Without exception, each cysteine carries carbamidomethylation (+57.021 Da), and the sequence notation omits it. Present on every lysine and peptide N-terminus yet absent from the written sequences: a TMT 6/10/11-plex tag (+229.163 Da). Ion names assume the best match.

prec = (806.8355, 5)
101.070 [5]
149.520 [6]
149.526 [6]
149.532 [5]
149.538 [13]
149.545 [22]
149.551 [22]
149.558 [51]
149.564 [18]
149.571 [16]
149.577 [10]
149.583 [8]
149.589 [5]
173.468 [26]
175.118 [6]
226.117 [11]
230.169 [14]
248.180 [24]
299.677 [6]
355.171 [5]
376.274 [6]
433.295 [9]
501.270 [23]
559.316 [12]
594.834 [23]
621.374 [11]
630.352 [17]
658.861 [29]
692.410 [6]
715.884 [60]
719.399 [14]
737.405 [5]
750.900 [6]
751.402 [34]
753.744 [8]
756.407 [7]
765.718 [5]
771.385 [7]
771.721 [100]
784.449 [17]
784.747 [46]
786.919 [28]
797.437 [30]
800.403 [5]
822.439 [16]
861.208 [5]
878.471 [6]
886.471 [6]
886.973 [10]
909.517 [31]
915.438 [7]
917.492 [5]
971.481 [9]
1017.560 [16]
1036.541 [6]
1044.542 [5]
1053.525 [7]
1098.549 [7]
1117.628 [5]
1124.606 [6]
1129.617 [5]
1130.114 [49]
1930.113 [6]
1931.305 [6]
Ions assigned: y1 +K = 376.274 | y2 +G = 433.295 | y4 +ST = 621.374 | y5 +A = 692.410 | y8 +TNE = 1036.541 | y13(2+) = 909.517 | y15(2+) +SE = 1017.560 | y17(2+) +PQ = 1130.114 | y17(3+) = 753.744 | b7 = 1117.628 | b7(2+) = 559.316 | b8(2+) +A = 594.834 | b9(2+) +A = 630.352 | b10(2+) +G = 658.861 | b11(2+) +N = 715.884 | b12(2+) +A = 751.402 | b13(2+) +A = 786.919 | b14(2+) +A = 822.439 | b15(2+) +Q = 886.471 | y7-H2O = 917.492 | b19-NH3(2+) = 1098.549 | immonium Q = 101.070 | intact tag = 230.169 | b15(2+)+i = 886.973
Rank 1: KEDSGAAAAGNAAAQPQSEPLKDVTNEASTGK
ID confidence: very high
Modifications: only the fixed ones
Formula: C159[13C]16H289N43[15N]4O60
Share of listed intensity explained: 41%
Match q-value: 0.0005
Organism: Chaetomium thermophilum
Order taken from the database: K1-A7, P16-Q17, S18-E19, P20-V24, T25-E27, S29-T30

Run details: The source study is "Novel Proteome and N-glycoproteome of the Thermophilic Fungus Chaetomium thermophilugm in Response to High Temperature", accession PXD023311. The origin of the sample is Thermochaetoides thermophila. Sample details: strain: CGMCC 3.17990; material: mycelium; medium: CCM medium; time: 3 days growth; temperature: 30, 50 and 55 °C mixed in one TMT set; fraction: 13. The enzyme used for digestion was trypsin. The measurements used Q Exactive Plus as the mass spectrometer and HCD for fragmentation.